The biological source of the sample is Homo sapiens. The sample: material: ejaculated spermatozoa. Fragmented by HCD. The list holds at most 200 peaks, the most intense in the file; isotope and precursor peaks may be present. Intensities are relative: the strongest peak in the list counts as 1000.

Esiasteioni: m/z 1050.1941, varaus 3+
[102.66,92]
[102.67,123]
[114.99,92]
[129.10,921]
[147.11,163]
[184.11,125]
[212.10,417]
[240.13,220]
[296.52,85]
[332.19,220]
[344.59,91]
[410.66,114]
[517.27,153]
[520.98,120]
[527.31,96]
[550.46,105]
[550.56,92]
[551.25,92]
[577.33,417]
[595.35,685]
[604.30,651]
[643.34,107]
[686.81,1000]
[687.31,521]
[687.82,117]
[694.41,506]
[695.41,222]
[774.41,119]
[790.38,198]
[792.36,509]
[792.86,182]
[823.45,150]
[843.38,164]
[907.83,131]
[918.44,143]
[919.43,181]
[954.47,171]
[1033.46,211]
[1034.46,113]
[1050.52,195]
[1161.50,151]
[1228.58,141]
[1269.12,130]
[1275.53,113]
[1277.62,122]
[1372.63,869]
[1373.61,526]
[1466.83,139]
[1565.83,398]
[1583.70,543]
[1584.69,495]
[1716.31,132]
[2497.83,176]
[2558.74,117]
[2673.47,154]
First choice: (-17.03)-QIEKLVEGKSQIQTPNPNQDQWSGQNAK (90%)
Calculated mass: 3147.5585 Da | Protein: Semenogelin-2 (SEMG2, Q02383) | Measured neutral mass: 3147.560 Da | Order not shown by the fragments: Q1-L5, G8-T14, P15-N16, P17-Q19, G24-Q25, N26-A27
Assignments: 147.11 y1, 332.19 y3, 517.27 y5, 604.30 y6, 790.38 y7, 918.44 y8, 1033.46 y9, 1372.63 y12, 686.81 y12^2, 1583.70 y14, 792.36 y14^2, 1277.62 y23^2, 595.35 b5, 694.41 b6, 823.45 b7, 129.10 y1-H2O, 1269.12 y23-NH3^2, 577.33 b5-H2O, 774.41 b14-H2O^2, 184.11 int(PN-CO), 212.10 int(PN), 687.31 y12^2+i, 687.82 y12^2+2i, 695.41 b6+i, 792.86 y14^2+i, 1034.46 y9+i, 1584.69 y14+i